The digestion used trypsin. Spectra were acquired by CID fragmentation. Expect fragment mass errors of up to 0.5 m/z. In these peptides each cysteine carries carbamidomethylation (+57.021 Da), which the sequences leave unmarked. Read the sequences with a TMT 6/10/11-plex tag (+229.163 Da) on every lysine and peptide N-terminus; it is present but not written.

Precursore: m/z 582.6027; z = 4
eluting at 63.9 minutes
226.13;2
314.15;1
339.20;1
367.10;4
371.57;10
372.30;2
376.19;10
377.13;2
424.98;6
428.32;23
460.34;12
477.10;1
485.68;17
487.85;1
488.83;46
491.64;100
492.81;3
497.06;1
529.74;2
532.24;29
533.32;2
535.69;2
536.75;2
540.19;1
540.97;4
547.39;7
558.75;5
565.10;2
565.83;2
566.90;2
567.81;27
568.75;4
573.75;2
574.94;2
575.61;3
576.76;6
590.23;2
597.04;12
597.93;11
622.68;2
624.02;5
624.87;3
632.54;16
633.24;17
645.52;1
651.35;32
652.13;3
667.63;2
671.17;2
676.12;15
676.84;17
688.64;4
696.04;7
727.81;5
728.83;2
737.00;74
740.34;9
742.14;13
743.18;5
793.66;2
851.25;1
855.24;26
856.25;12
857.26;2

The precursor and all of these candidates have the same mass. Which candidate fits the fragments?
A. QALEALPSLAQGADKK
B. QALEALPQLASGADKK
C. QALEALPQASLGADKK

Chosen: B (QALEALPQLASGADKK). Matched b and y ions per candidate: 14 for A, 17 for B and 15 for C.

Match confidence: very high
Peak annotations:
376.19: y(1)
367.10: y(2)²⁺
460.34: y(4)²⁺
488.83: y(5)²⁺
567.81: y(7)²⁺
737.00: y(10)²⁺
491.64: y(10)³⁺
742.14: b(5)
371.57: b(5)²⁺
855.24: b(6)
428.32: b(6)²⁺
597.04: b(9)²⁺
633.24: b(10)²⁺
676.84: b(11)²⁺
740.34: b(13)²⁺
651.35: y(15)-H2O³⁺ or b(15)³⁺
377.13: y(1) M+1
743.18: b(5) M+1
856.25: b(6) M+1